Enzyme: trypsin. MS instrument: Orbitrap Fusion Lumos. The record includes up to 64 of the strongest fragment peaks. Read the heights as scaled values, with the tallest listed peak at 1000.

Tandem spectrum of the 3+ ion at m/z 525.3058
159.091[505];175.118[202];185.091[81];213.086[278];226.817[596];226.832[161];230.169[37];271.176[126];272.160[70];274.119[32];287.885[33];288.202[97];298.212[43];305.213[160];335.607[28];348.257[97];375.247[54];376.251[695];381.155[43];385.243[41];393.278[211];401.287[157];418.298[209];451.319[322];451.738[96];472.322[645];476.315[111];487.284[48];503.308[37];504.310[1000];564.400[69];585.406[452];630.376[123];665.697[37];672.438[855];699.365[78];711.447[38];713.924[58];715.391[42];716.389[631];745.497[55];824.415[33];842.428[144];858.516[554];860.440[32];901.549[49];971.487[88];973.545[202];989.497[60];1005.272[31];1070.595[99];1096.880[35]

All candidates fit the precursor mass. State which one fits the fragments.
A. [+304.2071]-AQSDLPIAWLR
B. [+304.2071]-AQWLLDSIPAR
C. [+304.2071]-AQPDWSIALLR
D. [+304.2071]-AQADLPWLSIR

C, peptide [+304.2071]-AQPDWSIALLR.

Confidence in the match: secure
Marked peaks: immonium W = 159.091, y1 = 175.118, internal PD-CO = 185.091, internal PD = 213.086, y2-NH3 = 271.176, internal SIA = 272.160, internal WS = 274.119, y2 = 288.202, internal IAL = 298.212, intact tag = 305.213, a1 = 348.257, b1 = 376.251, internal SIAL = 385.243, y3 = 401.287, y4 = 472.322, a2 = 476.315, b2 = 504.310, y5 = 585.406, y6 = 672.438, b4-NH3 = 699.365, b4 = 716.389, y7 = 858.516, b6-H2O = 971.487, y8 = 973.545, b6 = 989.497, y9 = 1070.595